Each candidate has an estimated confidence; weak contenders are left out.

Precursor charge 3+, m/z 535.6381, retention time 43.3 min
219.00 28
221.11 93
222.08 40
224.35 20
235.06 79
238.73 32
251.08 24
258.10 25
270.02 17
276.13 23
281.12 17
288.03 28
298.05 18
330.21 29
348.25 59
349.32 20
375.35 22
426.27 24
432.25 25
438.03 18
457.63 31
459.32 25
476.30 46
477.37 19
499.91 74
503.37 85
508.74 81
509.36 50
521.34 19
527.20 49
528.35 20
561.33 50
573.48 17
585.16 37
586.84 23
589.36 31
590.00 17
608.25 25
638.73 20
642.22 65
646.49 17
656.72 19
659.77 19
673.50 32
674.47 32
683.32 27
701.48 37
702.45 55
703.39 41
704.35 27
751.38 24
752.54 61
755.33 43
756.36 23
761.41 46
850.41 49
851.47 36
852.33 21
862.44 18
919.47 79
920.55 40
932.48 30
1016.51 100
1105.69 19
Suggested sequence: KLPHLPGTSIEGVEK (secure)
Mods: none
Molecular formula: C72H121N19O22
Calculated mass: 1603.8934 Da
Error: -0.6 ppm
Explained intensity: 31%
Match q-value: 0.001
Residues the ladder does not order: K1-H4, E14-K15
Identified fragments: 276.13 [y2] | 375.35 [y3] | 432.25 [y4] | 561.33 [y5] | 281.12 [y5++] | 674.47 [y6] | 761.41 [y7] | 862.44 [y8] | 919.47 [y9] | 1016.51 [y10] | 508.74 [y10++] | 476.30 [b4] | 238.73 [b4++] | 589.36 [b5] | 258.10 [y2-H2O] | 459.32 [b4-NH3] | 477.37 [b4 isotope] | 920.55 [y9 isotope]

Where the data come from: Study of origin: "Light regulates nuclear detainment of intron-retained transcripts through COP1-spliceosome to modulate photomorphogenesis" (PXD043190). The biological source of the sample is Arabidopsis thaliana. Sample details: genotype: DCS5 overexpression (YFP tag); treatment: immunoprecipitation bait DCS5 (YFP tag). The sample was digested using trypsin. Recorded with HCD fragmentation (instrument: Orbitrap Fusion). Expect fragment mass errors of up to 0.5 m/z.